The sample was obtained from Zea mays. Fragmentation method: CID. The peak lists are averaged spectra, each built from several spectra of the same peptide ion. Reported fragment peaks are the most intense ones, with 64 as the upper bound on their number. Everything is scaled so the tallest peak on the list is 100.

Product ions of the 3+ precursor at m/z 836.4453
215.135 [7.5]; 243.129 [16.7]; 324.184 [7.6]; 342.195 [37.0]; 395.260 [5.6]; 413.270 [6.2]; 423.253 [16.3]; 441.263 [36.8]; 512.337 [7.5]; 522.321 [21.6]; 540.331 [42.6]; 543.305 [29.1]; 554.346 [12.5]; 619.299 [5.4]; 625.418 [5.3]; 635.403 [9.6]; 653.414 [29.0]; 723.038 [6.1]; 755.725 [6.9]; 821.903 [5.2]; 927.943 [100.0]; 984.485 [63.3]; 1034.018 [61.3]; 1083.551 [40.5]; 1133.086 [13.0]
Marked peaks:
215.135	a2
243.129	b2
324.184	b3-H2O
342.195	b3
413.270	a4
423.253	b4-H2O
441.263	b4
512.337	a5
522.321	b5-H2O
540.331	b5
543.305	y5
625.418	a6
635.403	b6-H2O
653.414	b6
755.725	y21^3
821.903	y15^2
927.943	y17^2
984.485	y18^2
1034.018	y19^2
1083.551	y20^2
1133.086	y21^2
Top candidate: ELVVVLPDC[Carbamidomethyl]LADHFGSLVPGIEK
Chance of being right: 90%
Modified residues: carbamidomethylation on C9 | Molecular formula: C114H183N27O34S | Theoretical neutral mass: 2506.3141 Da | Intensity explained: 95% | Bonds covered: 7 of 22 | Residues whose order the peaks leave open: E1-L2, P7-D8, C9-V18, P19-K23